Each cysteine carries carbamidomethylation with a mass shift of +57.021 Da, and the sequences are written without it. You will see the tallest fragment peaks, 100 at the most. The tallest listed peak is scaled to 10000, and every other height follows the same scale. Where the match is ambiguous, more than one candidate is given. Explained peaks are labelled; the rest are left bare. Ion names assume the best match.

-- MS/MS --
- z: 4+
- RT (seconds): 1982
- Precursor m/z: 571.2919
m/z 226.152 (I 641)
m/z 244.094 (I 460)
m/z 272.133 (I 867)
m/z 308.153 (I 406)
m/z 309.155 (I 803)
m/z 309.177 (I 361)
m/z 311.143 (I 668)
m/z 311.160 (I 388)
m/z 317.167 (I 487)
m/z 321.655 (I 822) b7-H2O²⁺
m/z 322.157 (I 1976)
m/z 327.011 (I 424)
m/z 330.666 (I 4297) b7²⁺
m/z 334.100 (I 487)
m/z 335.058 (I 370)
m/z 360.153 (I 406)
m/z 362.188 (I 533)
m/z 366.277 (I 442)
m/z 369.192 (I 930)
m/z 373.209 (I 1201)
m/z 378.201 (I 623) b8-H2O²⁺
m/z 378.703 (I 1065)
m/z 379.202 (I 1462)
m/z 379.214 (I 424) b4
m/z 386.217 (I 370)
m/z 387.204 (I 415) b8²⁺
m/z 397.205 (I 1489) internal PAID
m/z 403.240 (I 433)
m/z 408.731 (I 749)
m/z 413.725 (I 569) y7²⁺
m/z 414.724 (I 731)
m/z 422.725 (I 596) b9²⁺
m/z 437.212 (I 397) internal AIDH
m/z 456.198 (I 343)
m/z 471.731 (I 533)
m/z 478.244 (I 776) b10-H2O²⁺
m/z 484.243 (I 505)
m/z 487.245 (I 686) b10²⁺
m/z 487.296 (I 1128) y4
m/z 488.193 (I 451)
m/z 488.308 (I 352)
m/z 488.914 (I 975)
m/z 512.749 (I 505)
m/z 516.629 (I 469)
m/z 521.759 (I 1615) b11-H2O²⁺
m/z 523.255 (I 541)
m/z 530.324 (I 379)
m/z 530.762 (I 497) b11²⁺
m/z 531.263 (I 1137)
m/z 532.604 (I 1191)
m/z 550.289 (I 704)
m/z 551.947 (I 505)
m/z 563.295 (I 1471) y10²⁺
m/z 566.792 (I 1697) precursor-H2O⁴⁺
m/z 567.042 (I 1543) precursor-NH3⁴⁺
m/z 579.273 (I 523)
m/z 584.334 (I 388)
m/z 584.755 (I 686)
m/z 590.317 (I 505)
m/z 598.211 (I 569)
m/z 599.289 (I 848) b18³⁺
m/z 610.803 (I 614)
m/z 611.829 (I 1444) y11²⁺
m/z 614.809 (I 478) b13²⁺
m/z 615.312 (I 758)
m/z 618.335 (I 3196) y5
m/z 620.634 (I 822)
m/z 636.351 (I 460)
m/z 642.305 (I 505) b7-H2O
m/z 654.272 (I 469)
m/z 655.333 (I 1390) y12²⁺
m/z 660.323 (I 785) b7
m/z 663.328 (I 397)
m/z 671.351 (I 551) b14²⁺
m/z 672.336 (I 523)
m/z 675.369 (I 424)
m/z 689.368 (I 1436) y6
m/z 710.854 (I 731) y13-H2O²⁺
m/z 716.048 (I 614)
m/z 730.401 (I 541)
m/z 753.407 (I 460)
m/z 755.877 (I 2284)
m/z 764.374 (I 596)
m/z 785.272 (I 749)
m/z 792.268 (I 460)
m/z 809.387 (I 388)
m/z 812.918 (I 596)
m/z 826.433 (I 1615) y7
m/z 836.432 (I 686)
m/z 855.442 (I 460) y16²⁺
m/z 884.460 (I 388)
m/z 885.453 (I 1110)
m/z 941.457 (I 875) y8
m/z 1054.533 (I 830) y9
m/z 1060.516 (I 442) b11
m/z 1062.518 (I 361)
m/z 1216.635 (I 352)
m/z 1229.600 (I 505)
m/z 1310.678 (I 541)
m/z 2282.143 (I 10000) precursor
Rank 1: HALGHGSLAESPAIDHAMLQAR (almost certain)
Mods: none | Theoretical neutral mass: 2281.1386 Da | Matched intensity: 51% | Source protein: Vitamin B12-dependent ribonucleotide reductase (CCNA_01966, A0A0H3C970) | Observed mass: 2281.138 Da | Stretches of unproven order: H1-G4, H5-G6, L19-R22

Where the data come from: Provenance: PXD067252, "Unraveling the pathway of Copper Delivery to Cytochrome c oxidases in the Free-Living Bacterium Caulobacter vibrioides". Species of origin: Caulobacter vibrioides NA1000. Recorded for this sample: strain: NA1000; material: whole cells. The enzyme used for digestion was trypsin. Instrument used: timsTOF Pro.